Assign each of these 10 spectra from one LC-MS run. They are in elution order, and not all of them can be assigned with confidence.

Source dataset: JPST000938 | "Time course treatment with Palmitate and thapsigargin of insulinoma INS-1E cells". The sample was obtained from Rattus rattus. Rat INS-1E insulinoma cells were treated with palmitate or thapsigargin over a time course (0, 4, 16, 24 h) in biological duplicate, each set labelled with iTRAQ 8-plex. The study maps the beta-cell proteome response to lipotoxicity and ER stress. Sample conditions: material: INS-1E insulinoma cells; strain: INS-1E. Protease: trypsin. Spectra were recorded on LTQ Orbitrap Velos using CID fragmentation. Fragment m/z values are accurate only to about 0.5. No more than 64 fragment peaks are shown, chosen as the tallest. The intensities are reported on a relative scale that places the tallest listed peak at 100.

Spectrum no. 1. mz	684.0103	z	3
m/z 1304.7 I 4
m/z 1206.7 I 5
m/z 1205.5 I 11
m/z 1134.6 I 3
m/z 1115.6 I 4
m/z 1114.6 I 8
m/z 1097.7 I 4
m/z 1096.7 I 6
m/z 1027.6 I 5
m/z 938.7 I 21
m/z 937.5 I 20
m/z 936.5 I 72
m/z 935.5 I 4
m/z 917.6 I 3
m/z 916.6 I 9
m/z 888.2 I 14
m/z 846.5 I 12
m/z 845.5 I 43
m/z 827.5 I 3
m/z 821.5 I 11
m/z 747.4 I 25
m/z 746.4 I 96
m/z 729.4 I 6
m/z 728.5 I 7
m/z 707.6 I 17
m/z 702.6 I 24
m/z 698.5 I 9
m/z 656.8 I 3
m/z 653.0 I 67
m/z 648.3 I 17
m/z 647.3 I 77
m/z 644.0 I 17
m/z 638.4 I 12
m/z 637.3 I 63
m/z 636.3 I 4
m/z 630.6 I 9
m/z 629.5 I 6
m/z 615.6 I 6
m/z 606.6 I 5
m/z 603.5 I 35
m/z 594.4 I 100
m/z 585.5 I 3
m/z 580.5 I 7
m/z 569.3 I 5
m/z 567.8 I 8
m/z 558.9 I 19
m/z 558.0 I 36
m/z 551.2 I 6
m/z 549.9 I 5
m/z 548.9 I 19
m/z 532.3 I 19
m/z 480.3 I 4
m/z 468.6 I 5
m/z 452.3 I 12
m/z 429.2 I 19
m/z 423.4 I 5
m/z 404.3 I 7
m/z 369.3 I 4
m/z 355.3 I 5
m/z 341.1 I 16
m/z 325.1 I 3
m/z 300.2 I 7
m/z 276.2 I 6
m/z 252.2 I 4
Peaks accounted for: 276.2 y2 | 404.3 y3 | 532.3 y4 | 647.3 y5 | 746.4 y6 | 845.5 y7 | 423.4 y7++ | 916.6 y8 | 1114.6 y10 | 558.0 y10++ | 615.6 y11++ | 707.6 y13++ | 452.3 b1 | 637.3 b3 | 821.5 b5 | 936.5 b6 | 1134.6 b8 | 567.8 b8++ | 1205.5 b9 | 603.5 b9++ | 1304.7 b10 | 653.0 b10++ | 702.6 b11++ | 888.2 b14++ | 938.7 b15++ | 728.5 y6-H2O | 827.5 y7-H2O | 1096.7 y10-H2O | 548.9 y10-H2O++ | 698.5 y13-H2O++ | 594.4 b9-H2O++ | 644.0 b10-H2O++ | 638.4 b3 iso1 | 648.3 y5 iso1 | 747.4 y6 iso1 | 846.5 y7 iso1 | 917.6 y8 iso1 | 937.5 b6 iso1 | 1097.7 y10-H2O iso1 | 1115.6 y10 iso1 | 1206.7 b9 iso1
Likeliest peptide: [+304.2054]-M[+15.9949]GQPSDPTAVVDQQTR
Chance of being right: 99%
Competing matches: none close
Observed mass: 2049.009 Da
Residues whose order the peaks leave open: G2-Q3, P4-S5, P7-T8

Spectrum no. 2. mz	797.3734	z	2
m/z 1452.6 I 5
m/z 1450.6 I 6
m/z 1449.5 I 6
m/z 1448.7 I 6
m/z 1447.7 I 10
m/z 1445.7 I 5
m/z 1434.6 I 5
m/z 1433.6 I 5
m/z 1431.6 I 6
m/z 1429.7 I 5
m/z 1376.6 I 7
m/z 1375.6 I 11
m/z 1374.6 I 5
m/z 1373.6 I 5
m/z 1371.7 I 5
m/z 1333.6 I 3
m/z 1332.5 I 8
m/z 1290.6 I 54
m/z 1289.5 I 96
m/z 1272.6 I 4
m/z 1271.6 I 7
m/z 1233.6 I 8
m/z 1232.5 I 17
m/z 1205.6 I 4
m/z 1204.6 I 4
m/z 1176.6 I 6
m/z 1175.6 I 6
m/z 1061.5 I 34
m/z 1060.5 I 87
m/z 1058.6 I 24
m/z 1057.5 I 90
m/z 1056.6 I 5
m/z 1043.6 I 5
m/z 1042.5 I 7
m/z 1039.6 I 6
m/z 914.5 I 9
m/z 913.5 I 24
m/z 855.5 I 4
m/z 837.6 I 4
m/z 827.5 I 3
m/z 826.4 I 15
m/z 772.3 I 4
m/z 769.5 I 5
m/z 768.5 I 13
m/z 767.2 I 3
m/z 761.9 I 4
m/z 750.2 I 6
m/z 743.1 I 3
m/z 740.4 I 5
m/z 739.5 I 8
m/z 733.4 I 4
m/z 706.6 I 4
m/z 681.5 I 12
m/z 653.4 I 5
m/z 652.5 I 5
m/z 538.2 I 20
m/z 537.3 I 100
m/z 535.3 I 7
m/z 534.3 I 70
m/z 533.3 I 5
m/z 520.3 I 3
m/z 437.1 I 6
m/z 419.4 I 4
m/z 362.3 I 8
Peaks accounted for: 537.3 y4 | 739.5 y6 | 826.4 y7 | 913.5 y8 | 1060.5 y9 | 1175.6 y10 | 1232.5 y11 | 362.3 b1 | 419.4 b2 | 534.3 b3 | 681.5 b4 | 768.5 b5 | 855.5 b6 | 1057.5 b8 | 1204.6 b9 | 1332.5 b10 | 520.3 y4-NH3 | 1042.5 y9-H2O | 837.6 b6-H2O | 1039.6 b8-H2O | 653.4 a4 | 1176.6 a9 | 535.3 b3 iso1 | 538.2 y4 iso1 | 769.5 b5 iso1 | 914.5 y8 iso1 | 1043.6 y9-H2O iso1 | 1058.6 b8 iso1 | 1061.5 y9 iso1 | 1205.6 b9 iso1 | 1233.6 y11 iso1 | 1333.6 b10 iso1
Likeliest peptide: [+304.2054]-GGDFSSSDFQSR
Chance of being right: 99%
Competing matches: none close
Source protein: RNA binding motif protein 6 (Rbm6, A0A8I6A326)
Observed mass: 1592.732 Da
Residues whose order the peaks leave open: S7-D8, S11-R12

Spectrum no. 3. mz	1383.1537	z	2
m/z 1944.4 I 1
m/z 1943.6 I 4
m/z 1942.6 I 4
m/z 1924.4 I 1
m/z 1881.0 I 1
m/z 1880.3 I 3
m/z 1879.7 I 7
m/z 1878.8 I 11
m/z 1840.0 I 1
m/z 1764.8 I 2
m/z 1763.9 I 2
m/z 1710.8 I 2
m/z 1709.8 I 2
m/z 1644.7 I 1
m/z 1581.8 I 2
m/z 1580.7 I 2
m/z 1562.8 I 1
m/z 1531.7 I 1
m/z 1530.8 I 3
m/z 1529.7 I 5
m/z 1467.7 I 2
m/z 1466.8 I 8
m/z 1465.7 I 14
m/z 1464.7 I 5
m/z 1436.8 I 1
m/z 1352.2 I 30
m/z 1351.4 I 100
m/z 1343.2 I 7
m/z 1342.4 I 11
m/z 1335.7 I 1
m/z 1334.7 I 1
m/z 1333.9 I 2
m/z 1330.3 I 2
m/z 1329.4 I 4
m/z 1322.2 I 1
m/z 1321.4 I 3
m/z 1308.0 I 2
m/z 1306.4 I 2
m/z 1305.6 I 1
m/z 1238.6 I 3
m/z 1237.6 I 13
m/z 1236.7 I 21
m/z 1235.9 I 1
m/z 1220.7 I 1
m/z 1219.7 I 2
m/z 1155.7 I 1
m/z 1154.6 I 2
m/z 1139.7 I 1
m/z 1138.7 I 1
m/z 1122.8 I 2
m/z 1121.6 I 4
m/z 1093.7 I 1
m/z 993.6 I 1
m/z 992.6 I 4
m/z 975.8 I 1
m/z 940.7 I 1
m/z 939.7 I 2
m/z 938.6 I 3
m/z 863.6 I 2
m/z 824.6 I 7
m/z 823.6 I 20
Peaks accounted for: 823.6 y7 | 938.6 y8 | 1529.7 y13 | 863.6 b4 | 992.6 b5 | 1121.6 b6 | 1236.7 b7 | 1464.7 b9 | 824.6 y7 iso1 | 939.7 y8 iso1 | 993.6 b5 iso1 | 1122.8 b6 iso1 | 1237.6 b7 iso1 | 1530.8 y13 iso1
Likeliest peptide: [+304.2054]-IRC[+57.0215]EEEDVEM[+15.9949]SEDAYTVLTR
Chance of being right: 99%
Competing matches: none close
Source protein: RuvB-like helicase (Ruvbl2, A0A8I6AAZ0)
Observed mass: 2764.293 Da
Residues whose order the peaks leave open: I1-E4, V8-E9, M10-E12, A14-R20

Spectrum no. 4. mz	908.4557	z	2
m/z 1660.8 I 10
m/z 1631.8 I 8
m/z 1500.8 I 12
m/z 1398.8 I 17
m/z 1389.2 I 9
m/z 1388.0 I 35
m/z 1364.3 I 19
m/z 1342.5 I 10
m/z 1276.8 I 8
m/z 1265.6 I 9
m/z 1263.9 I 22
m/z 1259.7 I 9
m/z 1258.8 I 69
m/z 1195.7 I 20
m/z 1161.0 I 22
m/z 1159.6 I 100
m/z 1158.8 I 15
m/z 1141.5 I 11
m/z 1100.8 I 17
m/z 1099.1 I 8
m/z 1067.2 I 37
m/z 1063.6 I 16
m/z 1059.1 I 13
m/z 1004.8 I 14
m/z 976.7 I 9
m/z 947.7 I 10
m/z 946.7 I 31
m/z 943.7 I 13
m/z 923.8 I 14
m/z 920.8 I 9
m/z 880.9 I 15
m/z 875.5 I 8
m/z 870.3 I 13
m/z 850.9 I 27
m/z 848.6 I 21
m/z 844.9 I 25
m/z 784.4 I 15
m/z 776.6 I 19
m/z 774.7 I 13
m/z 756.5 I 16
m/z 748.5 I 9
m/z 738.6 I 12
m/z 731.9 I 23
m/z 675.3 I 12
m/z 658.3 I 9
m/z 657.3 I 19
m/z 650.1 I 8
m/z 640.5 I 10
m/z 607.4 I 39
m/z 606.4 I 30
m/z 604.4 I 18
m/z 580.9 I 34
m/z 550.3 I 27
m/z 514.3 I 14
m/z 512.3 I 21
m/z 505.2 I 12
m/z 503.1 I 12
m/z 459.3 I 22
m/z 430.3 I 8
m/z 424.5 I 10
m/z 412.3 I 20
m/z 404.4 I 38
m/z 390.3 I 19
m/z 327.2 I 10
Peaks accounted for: nothing assigned
Likeliest peptide: no reliable match
Observed mass: 1814.897 Da

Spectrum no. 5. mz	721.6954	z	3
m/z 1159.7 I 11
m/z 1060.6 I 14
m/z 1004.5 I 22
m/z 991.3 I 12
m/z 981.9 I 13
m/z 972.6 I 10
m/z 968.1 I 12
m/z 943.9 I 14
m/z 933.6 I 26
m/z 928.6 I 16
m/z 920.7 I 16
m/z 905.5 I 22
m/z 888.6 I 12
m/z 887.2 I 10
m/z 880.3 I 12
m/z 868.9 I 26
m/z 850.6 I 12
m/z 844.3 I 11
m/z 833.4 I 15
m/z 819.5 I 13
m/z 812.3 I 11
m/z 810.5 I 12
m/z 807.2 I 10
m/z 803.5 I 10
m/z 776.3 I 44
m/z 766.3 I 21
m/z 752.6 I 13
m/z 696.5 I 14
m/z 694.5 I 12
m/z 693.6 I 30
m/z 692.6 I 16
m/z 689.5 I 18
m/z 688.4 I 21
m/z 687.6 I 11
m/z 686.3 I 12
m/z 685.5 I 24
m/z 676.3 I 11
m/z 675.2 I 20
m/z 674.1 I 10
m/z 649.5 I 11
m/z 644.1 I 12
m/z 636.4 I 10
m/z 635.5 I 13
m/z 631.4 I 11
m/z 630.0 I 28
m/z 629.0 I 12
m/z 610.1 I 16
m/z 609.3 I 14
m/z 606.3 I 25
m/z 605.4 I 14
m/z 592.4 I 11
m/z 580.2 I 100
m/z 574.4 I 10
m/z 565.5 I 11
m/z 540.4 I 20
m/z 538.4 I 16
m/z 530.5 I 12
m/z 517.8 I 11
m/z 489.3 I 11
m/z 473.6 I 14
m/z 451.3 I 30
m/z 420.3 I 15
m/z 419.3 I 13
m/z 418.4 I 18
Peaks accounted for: nothing assigned
Likeliest peptide: unknown
Observed mass: 2162.064 Da

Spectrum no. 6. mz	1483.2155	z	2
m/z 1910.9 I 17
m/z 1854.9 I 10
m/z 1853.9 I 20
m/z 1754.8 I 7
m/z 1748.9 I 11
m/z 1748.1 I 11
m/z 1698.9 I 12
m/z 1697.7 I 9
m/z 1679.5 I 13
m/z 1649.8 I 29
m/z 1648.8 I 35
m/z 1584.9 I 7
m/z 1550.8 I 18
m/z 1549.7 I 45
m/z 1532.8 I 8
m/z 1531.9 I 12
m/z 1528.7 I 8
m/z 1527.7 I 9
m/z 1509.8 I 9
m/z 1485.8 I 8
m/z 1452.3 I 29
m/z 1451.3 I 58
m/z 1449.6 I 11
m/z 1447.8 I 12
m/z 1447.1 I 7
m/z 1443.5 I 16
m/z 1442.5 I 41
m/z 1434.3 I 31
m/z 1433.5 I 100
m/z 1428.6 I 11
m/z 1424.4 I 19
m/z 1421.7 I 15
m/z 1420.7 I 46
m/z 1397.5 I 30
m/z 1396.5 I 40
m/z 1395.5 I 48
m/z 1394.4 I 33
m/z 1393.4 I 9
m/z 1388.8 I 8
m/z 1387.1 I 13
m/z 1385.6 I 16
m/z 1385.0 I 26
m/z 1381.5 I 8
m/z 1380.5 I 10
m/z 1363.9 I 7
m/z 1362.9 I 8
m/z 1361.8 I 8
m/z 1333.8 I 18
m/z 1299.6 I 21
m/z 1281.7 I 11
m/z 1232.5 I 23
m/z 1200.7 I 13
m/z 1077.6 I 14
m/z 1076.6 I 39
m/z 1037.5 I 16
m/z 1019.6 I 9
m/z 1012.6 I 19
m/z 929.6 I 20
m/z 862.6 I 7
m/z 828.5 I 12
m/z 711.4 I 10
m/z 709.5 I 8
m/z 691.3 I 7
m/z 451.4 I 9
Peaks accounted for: 451.4 y1 | 1754.8 y13
Likeliest peptide: [+304.2054]-DEMEEWSASEANLFEEALEK[+304.2054]
Chance of being right: 40%
Competing matches: [+304.2054]-HISDTMSSFSSEERAAPFTLEYR, 20%
Observed mass: 2964.416 Da

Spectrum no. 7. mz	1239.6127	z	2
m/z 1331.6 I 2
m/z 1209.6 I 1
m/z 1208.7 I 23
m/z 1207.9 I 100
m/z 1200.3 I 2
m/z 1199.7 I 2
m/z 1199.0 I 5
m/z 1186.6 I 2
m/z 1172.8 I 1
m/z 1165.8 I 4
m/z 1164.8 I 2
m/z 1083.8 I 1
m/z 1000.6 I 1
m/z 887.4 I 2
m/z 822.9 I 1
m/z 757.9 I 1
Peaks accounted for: 1000.6 y8 | 1331.6 b11
Likeliest peptide: [+42.0106]-AQALSEEEFQRM[+15.9949]QTQLLELR
Chance of being right: 60%
Competing matches: none close
Observed mass: 2477.211 Da

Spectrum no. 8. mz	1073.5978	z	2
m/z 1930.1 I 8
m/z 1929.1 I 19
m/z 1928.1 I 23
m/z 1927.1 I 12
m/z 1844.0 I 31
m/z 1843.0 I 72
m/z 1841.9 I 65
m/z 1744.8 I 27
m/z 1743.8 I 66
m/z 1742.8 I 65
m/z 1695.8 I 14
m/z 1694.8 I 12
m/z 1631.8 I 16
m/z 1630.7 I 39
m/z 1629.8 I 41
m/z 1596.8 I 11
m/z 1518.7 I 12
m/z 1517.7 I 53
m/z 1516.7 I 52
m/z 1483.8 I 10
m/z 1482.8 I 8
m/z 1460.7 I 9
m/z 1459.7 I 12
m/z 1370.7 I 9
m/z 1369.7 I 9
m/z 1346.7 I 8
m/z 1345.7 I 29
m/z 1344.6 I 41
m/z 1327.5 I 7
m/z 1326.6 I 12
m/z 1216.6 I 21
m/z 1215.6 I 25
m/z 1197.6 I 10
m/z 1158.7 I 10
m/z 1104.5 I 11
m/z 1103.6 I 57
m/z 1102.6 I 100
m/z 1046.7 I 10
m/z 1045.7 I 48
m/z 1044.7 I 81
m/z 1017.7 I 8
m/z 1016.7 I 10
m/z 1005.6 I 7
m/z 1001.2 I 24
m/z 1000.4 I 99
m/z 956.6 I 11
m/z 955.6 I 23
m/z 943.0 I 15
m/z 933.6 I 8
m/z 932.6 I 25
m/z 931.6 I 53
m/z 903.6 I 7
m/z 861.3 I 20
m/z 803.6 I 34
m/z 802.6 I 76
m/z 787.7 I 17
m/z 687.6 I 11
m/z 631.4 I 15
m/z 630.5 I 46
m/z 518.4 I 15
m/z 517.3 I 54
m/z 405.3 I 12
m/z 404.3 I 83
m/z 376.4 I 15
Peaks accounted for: 1005.6 y5 | 1102.6 y6 | 1215.6 y7 | 1344.6 y8 | 1459.7 y9 | 1516.7 y10 | 1629.8 y11 | 1742.8 y12 | 404.3 b1 | 517.3 b2 | 630.5 b3 | 687.6 b4 | 802.6 b5 | 931.6 b6 | 1044.7 b7 | 787.7 b9++ | 861.3 b10++ | 1197.6 y7-H2O | 376.4 a1 | 903.6 a6 | 1016.7 a7 | 405.3 b1 iso1 | 518.4 b2 iso1 | 631.4 b3 iso1 | 803.6 b5 iso1 | 932.6 b6 iso1 | 1045.7 b7 iso1 | 1103.6 y6 iso1 | 1216.6 y7 iso1 | 1345.7 y8 iso1 | 1460.7 y9 iso1 | 1517.7 y10 iso1 | 1630.7 y11 iso1 | 1743.8 y12 iso1
Likeliest peptide: [+304.2054]-VILGDELPK[+304.2054]FYDE
Chance of being right: 99%
Competing matches: none close
Source protein: Proteasome subunit beta type-9 (Psmb9, P28077)
Observed mass: 2145.181 Da
Residues whose order the peaks leave open: Y11-E13

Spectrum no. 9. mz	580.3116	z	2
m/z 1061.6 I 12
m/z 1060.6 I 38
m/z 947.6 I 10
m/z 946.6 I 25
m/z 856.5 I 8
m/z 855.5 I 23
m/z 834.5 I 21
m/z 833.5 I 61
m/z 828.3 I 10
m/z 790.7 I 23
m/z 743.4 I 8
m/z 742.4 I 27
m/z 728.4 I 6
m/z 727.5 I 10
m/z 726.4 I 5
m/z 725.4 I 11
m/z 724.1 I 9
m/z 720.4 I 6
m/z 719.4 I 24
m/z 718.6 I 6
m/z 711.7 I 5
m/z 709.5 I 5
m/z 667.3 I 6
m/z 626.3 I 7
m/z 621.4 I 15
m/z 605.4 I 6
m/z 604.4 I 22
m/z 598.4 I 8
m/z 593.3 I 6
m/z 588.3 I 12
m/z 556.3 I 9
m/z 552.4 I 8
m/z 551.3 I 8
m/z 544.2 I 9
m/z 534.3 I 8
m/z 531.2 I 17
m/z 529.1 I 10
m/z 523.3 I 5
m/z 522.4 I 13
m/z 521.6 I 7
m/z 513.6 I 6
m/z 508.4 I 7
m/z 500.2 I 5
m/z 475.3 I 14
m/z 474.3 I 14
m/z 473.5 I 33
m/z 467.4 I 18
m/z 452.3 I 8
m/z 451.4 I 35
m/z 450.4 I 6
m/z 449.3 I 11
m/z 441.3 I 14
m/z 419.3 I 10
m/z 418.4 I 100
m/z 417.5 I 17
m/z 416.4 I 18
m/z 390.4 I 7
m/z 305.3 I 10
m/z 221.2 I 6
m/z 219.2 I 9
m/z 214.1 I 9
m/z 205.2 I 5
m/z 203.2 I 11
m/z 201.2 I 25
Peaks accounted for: nothing assigned
Likeliest peptide: no peptide assigned
Observed mass: 1158.609 Da

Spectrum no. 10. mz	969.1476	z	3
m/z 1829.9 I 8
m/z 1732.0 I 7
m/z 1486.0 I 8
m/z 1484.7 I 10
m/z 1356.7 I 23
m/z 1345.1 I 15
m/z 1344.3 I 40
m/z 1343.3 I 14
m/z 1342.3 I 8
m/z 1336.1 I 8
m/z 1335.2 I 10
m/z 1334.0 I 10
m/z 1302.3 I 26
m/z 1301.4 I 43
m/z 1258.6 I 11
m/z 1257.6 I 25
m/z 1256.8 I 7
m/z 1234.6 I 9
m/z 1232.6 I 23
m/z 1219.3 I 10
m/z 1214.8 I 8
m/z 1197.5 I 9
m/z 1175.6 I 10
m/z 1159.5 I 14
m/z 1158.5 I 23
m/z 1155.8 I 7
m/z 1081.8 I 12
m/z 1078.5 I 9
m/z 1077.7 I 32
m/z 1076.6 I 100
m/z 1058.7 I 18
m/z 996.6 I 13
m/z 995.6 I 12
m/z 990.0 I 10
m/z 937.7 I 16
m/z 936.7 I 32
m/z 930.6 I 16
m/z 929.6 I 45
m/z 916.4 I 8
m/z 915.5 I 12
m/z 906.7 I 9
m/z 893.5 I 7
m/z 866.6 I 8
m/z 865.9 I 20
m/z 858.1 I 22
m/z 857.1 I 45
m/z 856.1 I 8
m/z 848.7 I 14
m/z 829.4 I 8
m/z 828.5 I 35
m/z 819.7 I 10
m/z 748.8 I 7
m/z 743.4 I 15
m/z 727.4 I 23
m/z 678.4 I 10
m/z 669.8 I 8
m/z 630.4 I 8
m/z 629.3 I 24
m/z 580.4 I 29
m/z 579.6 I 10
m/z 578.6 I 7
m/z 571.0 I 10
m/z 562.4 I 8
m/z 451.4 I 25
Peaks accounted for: nothing assigned
Likeliest peptide: unidentified
Observed mass: 2904.421 Da